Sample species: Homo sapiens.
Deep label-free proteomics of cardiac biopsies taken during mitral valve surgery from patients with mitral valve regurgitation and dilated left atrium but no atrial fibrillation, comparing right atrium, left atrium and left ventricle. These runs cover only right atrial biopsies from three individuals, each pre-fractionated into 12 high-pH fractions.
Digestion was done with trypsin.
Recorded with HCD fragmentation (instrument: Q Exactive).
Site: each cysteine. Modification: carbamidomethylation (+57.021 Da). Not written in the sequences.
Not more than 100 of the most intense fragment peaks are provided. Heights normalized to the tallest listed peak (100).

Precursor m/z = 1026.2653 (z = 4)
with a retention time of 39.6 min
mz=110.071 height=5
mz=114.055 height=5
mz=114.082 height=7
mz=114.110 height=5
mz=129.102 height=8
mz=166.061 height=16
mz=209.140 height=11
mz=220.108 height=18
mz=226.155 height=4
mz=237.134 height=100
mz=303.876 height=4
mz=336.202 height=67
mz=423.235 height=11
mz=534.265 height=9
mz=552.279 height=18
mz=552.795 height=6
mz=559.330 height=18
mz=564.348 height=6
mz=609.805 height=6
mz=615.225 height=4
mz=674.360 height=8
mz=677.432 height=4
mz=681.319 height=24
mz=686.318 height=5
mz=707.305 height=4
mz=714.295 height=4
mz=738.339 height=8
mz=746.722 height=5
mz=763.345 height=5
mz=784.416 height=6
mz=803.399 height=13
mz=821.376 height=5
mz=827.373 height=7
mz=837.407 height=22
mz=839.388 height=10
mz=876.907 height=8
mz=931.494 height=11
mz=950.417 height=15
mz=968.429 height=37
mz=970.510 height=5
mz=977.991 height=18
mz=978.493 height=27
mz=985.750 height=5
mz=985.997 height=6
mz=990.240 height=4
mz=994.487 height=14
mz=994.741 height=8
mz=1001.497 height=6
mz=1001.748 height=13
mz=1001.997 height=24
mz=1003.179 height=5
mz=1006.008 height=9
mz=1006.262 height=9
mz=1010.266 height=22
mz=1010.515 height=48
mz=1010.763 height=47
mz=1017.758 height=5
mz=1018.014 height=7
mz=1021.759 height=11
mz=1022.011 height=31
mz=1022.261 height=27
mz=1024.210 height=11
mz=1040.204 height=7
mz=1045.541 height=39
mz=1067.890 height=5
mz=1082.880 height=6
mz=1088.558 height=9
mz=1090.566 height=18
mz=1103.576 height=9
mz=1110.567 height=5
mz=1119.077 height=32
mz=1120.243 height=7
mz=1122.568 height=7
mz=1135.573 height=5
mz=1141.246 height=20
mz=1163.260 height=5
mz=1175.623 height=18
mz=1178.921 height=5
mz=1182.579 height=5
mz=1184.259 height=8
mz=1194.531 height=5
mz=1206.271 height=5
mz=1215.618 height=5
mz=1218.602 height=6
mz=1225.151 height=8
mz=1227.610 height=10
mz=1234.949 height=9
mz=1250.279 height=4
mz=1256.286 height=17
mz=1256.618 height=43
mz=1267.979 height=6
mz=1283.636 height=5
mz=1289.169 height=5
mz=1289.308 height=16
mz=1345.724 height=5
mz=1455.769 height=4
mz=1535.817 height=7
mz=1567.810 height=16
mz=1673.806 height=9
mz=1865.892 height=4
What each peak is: {"559.330": "y_5", "674.360": "y_6 +D", "803.399": "y_7 +E", "931.494": "y_8 +K", "1103.576": "y_10 +TA", "1218.602": "y_11 +D", "609.805": "y_11++", "1673.806": "y_16", "837.407": "y_16++", "977.991": "y_19++ +PAL", "1090.566": "y_21++ +PK", "1119.077": "y_22++ +G", "1175.623": "y_23++ +L", "1225.151": "y_24++ +V", "1345.724": "y_26++ +LQ", "1567.810": "y_30++", "1045.541": "y_30+++", "1088.558": "y_31+++ +E", "1141.246": "y_33+++ +GT", "1184.259": "y_34+++ +E", "1256.286": "y_36+++ +SE", "1289.308": "y_37+++ +V", "1001.497": "y_38++++ +H", "237.134": "b_2 +VH", "336.202": "b_3 +V", "423.235": "b_4 +S", "552.279": "b_5 +E", "681.319": "b_6 +E", "738.339": "b_7 +G", "839.388": "b_8 +T", "968.429": "b_9 +E", "1194.531": "b_11 +PE", "763.345": "b_14++ +AM[+15.9949]L", "827.373": "b_15++ +Q", "876.907": "b_16++ +V", "1865.892": "b_17 +L", "129.102": "y_1-H2O", "1110.567": "y_22-NH3++", "1535.817": "y_30-CH4SO++", "534.265": "b_5-H2O", "821.376": "b_8-H2O", "950.417": "b_9-H2O", "209.140": "a_2", "1010.266": "precursor-CH4SO++++", "1021.759": "precursor-H2O++++", "1022.011": "precursor-NH3++++", "226.155": "int. PK", "686.318": "int. PEAM[+15.9949]LQ", "110.071": "H immonium", "978.493": "y_19++ isotope", "1001.748": "y_38++++ isotope", "1001.997": "y_38++++ 2nd isotope", "1010.515": "precursor-CH4SO++++ isotope", "1010.763": "precursor-CH4SO++++ 2nd isotope", "1022.261": "precursor-NH3++++ isotope", "1256.618": "y_36+++ isotope"}
Interpretation: VHVSEEGTEPEAM[+15.9949]LQVLGPKPALPAGTEDTAKEDAANRK (very strong)
Chemical formula: C174H285N49O63S
Matched intensity: 77%
Species: Homo sapiens
Stretches of unproven order: P10-E11, A12-M13, P19-K20, P21-L23, P24-E28, T30-A31, A35-K39